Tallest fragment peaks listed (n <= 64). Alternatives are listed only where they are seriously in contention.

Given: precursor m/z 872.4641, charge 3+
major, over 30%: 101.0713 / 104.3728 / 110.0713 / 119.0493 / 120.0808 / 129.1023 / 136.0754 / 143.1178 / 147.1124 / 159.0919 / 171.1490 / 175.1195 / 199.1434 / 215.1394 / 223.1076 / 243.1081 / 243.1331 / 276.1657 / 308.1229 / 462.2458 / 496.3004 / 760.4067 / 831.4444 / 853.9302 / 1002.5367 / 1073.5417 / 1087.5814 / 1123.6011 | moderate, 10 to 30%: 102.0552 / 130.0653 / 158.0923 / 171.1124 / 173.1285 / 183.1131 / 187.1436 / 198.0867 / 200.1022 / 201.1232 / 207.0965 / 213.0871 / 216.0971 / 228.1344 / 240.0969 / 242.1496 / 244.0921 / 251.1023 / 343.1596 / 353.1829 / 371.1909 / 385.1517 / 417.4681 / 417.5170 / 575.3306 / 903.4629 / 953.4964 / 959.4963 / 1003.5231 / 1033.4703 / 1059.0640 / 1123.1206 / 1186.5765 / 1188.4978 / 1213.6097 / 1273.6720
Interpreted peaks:
ion	m/z
Imm-Q	101.07
Imm-E	102.06
Imm-H	110.07
y1-17	158.09
Imm-W	159.09
y1	175.12
a2	215.14
internal-AGI	242.15
b2	243.13
b3-18	353.18
b3	371.19
y4	496.30
y15^2+	853.93
y16^2+	903.46
y18^2+	1002.54
y19^2+	1059.06
y20^2+	1087.58
y21^2+	1123.12
Shortlist:
1. LEQAGIVVVPITGRPAGWC(+57.02)DHIAR, 90%
Mods: carbamidomethylation on C19
Formula: C116H187N35O32S
Monoisotopic mass: 2614.3802 Da
Explained intensity: 32%
Backbone bonds with an ion: 9 of 23
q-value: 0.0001
Protein: HAD hydrolase, family IIB (L490_0709, A0ABR4RGF1)
Protein's organism: Bordetella bronchiseptica
Observed mass: 2614.370 Da
Stretches of unproven order: L1-E2, P10-D20, H21-A23

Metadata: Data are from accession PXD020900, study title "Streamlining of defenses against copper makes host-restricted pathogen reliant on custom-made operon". Taxonomy: Bordetella bronchiseptica. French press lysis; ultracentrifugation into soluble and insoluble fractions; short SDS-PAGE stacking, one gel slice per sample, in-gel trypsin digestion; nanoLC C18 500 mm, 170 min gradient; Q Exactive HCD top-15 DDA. Conditions of this sample: material: cells; medium: Stainer-Scholte medium. Protease for the digest: trypsin. Data acquired on Q Exactive.